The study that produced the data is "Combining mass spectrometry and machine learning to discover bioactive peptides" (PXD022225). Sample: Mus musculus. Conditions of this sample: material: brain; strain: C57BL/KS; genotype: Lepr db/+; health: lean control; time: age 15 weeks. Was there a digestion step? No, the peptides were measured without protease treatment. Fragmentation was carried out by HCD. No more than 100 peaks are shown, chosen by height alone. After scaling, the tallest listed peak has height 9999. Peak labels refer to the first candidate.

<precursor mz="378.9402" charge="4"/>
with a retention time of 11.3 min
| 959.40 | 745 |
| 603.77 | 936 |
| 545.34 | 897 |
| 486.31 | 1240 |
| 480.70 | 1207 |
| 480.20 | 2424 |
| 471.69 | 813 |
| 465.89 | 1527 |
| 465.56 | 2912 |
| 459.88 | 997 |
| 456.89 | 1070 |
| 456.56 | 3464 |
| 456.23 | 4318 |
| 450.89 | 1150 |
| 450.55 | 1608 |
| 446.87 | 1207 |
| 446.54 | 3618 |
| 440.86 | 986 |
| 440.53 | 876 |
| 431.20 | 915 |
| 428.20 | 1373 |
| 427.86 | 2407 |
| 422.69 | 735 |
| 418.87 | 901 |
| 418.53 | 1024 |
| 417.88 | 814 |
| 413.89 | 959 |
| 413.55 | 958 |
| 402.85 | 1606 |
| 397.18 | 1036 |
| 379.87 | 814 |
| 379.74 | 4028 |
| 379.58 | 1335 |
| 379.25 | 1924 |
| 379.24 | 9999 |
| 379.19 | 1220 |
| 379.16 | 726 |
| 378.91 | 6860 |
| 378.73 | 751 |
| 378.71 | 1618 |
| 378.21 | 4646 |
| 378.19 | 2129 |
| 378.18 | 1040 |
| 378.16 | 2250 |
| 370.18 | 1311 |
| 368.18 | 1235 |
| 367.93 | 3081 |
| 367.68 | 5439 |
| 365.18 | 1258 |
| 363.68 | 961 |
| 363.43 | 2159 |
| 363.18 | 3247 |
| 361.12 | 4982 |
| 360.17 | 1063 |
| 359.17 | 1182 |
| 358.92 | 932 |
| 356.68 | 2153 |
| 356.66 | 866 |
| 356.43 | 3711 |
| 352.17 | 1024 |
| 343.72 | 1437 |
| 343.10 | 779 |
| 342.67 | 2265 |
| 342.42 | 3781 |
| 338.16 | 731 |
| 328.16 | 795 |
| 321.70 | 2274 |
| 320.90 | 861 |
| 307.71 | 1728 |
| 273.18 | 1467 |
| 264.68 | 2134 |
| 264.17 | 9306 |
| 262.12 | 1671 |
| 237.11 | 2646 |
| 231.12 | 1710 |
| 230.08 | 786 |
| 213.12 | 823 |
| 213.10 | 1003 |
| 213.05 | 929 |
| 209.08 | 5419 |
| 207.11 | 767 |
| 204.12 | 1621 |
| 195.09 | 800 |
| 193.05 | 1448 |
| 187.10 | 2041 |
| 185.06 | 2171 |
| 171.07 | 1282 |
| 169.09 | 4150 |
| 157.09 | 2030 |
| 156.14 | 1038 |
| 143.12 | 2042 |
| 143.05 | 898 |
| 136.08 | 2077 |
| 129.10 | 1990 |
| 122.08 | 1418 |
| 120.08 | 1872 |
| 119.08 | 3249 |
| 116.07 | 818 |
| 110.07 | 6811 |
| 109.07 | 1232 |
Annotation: {"110.07": "imm. H", "119.08": "y1", "120.08": "imm. F", "213.05": "b2-NH3", "230.08": "b2", "262.12": "b4 2+", "422.69": "b7 2+", "427.86": "b11 3+", "428.20": "b11 3+ isotope", "465.56": "b12 3+", "465.89": "b12 3+ isotope", "471.69": "b8-NH3 2+", "480.20": "b8 2+", "480.70": "b8 2+ isotope", "603.77": "b10-H2O 2+", "959.40": "b8"}
Best match: DNHRSFSDKHGLT-[-0.9840]
Estimated confidence: 99%
Formula: C63H97N23O21
Calculated mass: 1511.7229 Da
Mass error: +5.8 ppm
Source protein: Galanin peptides (Gal, P47212)
Species: Mus musculus
Observed mass: 1511.732 Da
Stretches of unproven order: D1-N2, H3-R4, S5-S7, K9-G11